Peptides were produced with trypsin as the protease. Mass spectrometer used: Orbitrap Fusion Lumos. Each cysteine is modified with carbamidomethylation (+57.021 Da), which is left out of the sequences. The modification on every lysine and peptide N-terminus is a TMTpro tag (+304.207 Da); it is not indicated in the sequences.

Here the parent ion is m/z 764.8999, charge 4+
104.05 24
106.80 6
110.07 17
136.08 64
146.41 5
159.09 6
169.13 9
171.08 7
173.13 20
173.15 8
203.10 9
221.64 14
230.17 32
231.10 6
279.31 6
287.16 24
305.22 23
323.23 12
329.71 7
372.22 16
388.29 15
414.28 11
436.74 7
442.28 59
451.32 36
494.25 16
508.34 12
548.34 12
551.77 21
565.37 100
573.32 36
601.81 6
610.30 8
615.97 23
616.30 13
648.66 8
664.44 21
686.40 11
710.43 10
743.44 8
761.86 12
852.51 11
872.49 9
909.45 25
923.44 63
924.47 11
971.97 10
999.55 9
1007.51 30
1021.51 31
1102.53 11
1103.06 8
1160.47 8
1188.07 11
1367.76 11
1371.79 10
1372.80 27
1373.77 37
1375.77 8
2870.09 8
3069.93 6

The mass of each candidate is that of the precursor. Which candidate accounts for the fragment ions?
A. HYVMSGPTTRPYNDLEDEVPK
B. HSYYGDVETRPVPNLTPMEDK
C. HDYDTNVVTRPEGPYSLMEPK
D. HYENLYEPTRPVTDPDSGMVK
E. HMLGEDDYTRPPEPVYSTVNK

E; HMLGEDDYTRPPEPVYSTVNK.

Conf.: confident, 99%
Ions assigned: y(2) (565.37); Y immonium (136.08); b(13)++ (923.44); b(1) (442.28); y(1) (451.32); b(2) (573.32); b(15)++ (1021.51); b(2)++ (287.16); M immonium (104.05); cleaved tag (305.22); b(13)+++ (615.97); y(3) (664.44); b(7)++ (551.77); H immonium (110.07); b(6)++ (494.25); b(4)++ (372.22); b(1)++ (221.64); b(10)++ (761.86); y(2)-NH3 (548.34); b(7) (1102.53); y(5) (852.51); a(1) (414.28); b(3) (686.40); b(18)-H2O++ (1188.07); b(14)++ (971.97); b(16)++ (1103.06); b(5)++ (436.74)